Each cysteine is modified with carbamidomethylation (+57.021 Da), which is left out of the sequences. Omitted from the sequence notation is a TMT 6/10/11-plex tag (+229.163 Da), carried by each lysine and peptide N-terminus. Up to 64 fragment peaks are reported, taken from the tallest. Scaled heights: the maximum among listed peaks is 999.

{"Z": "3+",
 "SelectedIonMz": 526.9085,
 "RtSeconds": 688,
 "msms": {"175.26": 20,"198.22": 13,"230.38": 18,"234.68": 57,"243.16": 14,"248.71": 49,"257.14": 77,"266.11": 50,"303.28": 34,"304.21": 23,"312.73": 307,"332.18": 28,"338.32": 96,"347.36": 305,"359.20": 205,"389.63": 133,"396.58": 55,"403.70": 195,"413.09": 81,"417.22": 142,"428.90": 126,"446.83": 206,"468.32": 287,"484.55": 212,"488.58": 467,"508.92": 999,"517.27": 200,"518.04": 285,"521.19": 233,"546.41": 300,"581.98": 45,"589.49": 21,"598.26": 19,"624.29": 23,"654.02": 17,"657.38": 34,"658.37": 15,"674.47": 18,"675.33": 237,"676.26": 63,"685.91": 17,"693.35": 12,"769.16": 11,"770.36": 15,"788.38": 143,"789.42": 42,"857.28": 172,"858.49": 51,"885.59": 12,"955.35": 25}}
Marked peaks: 175.26 [y1 +R], 303.28 [y2 +Q], 417.22 [y3 +N], 546.41 [y4 +E], 675.33 [y5 +E], 338.32 [y5²⁺], 788.38 [y6 +L], 955.35 [y7 +S[Phospho]], 359.20 [b1 +E], 248.71 [b2²⁺ +H], 624.29 [b3 +Q], 312.73 [b3²⁺], 517.27 [b6²⁺ +S[Phospho]LE], 581.98 [b7²⁺ +E], 657.38 [y5-H2O], 693.35 [b4-H3PO4], 347.36 [b4-H3PO4²⁺], 403.70 [b5-H3PO4²⁺], 468.32 [a2 or b6-H3PO4²⁺], 521.19 [p-H2O³⁺], 658.37 [y5-H2O+i], 676.26 [y5+i], 789.42 [y6+i]
Assignment: EHQS[Phospho]LEENQR [secure, 99%]
Chemical formula: C58[13C]4H101N19[15N]O26P; Bond coverage: 9 of 9; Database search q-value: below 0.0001; Precursor neutral mass: 1577.704 Da; Order not fixed by the main ion series: none

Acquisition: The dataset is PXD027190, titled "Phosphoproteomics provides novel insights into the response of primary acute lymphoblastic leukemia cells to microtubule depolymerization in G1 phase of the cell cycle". Species sampled: Homo sapiens. Conditions of this sample: strain: ALL-5 primary acute lymphoblastic leukemia cells; material: cells (G1 phase, elutriated); health: acute lymphoblastic leukemia; medium: Iscove's Modified Dulbecco's Medium with supplements; extract: phosphopeptide enriched (TiO2 and Fe-NTA). Proteins were subjected to digestion with trypsin. The instrument used was Orbitrap Fusion Lumos. The fragment scans are low resolution (about ±0.5 m/z).